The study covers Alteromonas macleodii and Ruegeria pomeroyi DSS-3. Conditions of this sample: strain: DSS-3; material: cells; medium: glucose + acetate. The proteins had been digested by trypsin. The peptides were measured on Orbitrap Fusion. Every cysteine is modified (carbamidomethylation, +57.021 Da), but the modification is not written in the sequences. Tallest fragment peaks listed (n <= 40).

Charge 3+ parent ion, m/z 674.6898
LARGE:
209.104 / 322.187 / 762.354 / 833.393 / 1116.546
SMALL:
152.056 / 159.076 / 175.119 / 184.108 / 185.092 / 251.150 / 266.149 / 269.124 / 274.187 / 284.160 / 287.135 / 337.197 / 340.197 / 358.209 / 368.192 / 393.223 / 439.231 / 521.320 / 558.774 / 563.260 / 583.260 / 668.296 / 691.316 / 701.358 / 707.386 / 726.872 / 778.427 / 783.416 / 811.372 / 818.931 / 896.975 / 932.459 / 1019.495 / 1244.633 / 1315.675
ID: AGTGVALHAKPSVAAQCEVR
How sure: 99%
Mods: only the fixed ones
Formula: C85H144N28O27S
Calculated monoisotopic mass: 2021.0476 Da
Precursor error: -0.0 ppm
Bond coverage: 16 of 19
Observed mass: 2021.048 Da
Order not fixed by the main ion series: A1-T3, C17-E18
Marked peaks:
159.076 int(GT)
175.119 y1
185.092 int(PS)
209.104 int(HA)
251.150 int(LH)
266.149 int(PSV-18)
269.124 b4-18
274.187 y2
284.160 int(PSV)
287.135 b4
322.187 int(ALH)
337.197 int(HAK)
368.192 b5-18
393.223 int(ALHA)
439.231 b6-18
558.774 y10(2+)
563.260 y4
691.316 y5
707.386 b8
726.872 y13(2+)
762.354 y6
778.427 b9
783.416 y14(2+)
818.931 y15(2+)
833.393 y7
896.975 y17(2+)
932.459 y8
1019.495 y9
1116.546 y10
1244.633 y11
1315.675 y12